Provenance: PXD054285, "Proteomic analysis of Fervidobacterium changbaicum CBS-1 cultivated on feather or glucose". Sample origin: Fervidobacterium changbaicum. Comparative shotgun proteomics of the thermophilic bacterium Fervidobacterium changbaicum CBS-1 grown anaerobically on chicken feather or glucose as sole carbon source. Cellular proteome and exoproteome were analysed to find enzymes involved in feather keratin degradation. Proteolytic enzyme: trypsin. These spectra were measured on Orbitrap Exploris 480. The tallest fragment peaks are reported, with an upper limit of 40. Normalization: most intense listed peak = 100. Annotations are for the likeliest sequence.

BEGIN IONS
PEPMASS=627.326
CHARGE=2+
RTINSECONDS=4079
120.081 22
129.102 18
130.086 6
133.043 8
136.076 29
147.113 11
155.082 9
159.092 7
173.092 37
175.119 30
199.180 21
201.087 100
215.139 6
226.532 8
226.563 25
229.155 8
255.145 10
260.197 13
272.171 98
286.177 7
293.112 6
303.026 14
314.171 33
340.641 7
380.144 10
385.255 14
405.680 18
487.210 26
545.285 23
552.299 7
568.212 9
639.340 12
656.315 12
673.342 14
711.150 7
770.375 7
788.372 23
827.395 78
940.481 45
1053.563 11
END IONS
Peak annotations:
m/z 147.113: y1
m/z 260.197: y2
m/z 552.299: y4
m/z 639.340: y5
m/z 770.375: y6
m/z 827.395: y7
m/z 940.481: y8
m/z 1053.563: y9
m/z 201.087: b2
m/z 314.171: b3
m/z 129.102: y1-18
m/z 130.086: y1-17
m/z 173.092: a2
m/z 286.177: a3
m/z 293.112: internal YE
m/z 380.144: internal SYE
m/z 136.076: immonium Y
First choice: AEIIGMSYEIK
P(correct): 99%
Mods: none
Molecular formula: C56H92N12O18S
Calculated mass: 1252.6373 Da
Explained intensity: 51%
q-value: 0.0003
Protein match: Elongation factor Tu (tuf, A0ABX5QRM1)
Residues: 247-257
Organism: Fervidobacterium changbaicum
Specificity: one end was not made by the enzyme